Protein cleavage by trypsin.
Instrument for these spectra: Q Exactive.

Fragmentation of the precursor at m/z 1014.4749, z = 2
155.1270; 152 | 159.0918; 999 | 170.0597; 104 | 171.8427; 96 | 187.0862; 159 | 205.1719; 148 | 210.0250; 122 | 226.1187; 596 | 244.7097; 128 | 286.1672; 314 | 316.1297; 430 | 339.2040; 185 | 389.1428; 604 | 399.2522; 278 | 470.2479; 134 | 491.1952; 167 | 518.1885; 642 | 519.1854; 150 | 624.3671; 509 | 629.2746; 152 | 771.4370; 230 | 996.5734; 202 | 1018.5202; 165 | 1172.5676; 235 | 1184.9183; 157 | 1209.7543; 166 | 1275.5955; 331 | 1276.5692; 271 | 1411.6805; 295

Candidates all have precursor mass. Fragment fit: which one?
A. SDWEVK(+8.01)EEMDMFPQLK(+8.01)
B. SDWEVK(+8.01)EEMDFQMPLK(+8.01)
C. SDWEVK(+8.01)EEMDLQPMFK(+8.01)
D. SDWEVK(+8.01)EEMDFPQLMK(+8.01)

SDWEVK(+8.01)EEMDFPQLMK(+8.01), choice D. Matched b and y ions by option: 7 for A, 8 for B, 7 for C and 10 for D.

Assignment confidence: very strong, 99%
Assignments: 155.1270 y1, 159.0918 Imm-W, 226.1187 int PQ, 286.1672 y2, 316.1297 int WE, 339.2040 int PQL, 389.1428 b3, 399.2522 y3, 491.1952 int MDFP, 518.1885 b4, 624.3671 y5, 629.2746 b10^2, 771.4370 y6, 1275.5955 y10, 1411.6805 y11